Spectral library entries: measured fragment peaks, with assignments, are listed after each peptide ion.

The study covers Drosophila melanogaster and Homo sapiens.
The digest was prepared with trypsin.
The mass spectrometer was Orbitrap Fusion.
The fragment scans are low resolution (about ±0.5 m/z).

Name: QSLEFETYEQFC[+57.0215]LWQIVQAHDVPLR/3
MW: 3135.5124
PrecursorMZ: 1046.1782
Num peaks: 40
120.1 21 imm(F)
159.1 25 imm(W)
175.1 19 y1
198.1 22 b2-H2O
216.1 28 b2
243.1 26 y4²⁺
277.1 20
294.1 20
311.2 29 b3-H2O
312.1 35 b3-NH3
329.2 34 b3
385.2 68 y3
386.2 22 y3+i
440.1 27 b4-H2O
441.1 46 b4-NH3
458.2 22 b4
484.3 54 y4
485.2 24
517.7 17 y9²⁺
588.1 26 b5-NH3
599.2 25 y5
731.5 24 y12²⁺
736.3 47 y6
737.3 22 y6+i
807.4 29 y7
868.0 20 y14²⁺
935.3 54 y8
936.3 17 y8+i
942.0 25
1005.6 27 y16²⁺
1034.5 54 y9
1035.5 35 y9+i
1040.6 100
1070.1 32 y17²⁺
1071.0 27
1147.6 27 y10
1148.7 22 y10+i
1151.7 24 y18²⁺
1152.5 23
1202.6 34
Assignment confidence: 99%

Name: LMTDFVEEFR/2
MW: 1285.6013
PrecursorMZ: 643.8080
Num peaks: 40
120.1 15 imm(F)
129.0 13
136.0 20
143.1 8
169.1 32
171.1 6
172.1 17
175.1 9 y1
204.1 6
217.1 100 a2
218.1 10
226.1 12
245.1 45 b2
246.1 6
251.0 6
270.1 8
275.1 9
322.1 9 y2
358.1 6
471.2 29 y7²⁺
472.2 7
578.3 7 y9-H2O²⁺
580.1 13 y4
583.9 8
627.4 14
679.2 15 y5
696.3 35
697.2 15
709.0 20
794.0 13
809.4 9 y6-NH3
826.2 17 y6
827.3 8 y6+i
843.9 7
941.3 16 y7
1042.3 36 y8
1043.3 17 y8+i
1053.4 18
1054.4 8
1166.5 8
Assignment confidence: 99%